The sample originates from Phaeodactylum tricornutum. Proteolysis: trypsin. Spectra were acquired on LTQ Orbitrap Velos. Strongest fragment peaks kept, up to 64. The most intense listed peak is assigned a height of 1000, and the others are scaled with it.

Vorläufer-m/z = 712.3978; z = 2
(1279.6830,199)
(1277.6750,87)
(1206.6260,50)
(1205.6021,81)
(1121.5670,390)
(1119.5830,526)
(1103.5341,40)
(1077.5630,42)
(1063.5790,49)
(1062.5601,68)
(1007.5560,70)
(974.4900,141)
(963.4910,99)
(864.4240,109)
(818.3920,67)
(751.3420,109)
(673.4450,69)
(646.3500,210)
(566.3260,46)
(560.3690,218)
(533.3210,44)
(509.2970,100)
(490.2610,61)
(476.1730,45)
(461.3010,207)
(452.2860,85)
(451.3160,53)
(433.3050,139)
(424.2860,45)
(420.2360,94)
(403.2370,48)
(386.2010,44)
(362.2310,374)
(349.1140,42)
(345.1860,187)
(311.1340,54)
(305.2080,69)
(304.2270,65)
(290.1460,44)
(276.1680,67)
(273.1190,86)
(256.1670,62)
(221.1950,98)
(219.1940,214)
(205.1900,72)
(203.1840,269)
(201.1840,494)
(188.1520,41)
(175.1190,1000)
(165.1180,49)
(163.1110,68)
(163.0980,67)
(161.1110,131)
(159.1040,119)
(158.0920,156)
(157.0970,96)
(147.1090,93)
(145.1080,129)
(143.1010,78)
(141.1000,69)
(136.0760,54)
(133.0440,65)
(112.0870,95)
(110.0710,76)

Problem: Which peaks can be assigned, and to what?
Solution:
| m/z | ion |
|---|---|
| 112.0870 | immonium R-17 |
| 133.0440 | immonium C(cam) |
| 158.0920 | y1-17 |
| 175.1190 | y1 |
| 273.1190 | y2-17 |
| 290.1460 | y2 |
| 362.2310 | b1 |
| 386.2010 | y3-17 |
| 433.3050 | a2 |
| 461.3010 | b2 |
| 490.2610 | y4 |
| 560.3690 | b3 |
| 751.3420 | y6 |
| 864.4240 | y7 |
| 963.4910 | y8 |
| 1062.5601 | y9 |

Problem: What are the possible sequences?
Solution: [iTRAQ8plex]-GVVLTC[Carbamidomethyl]SLDR
Probability correct: 0.99
Alternatives: none found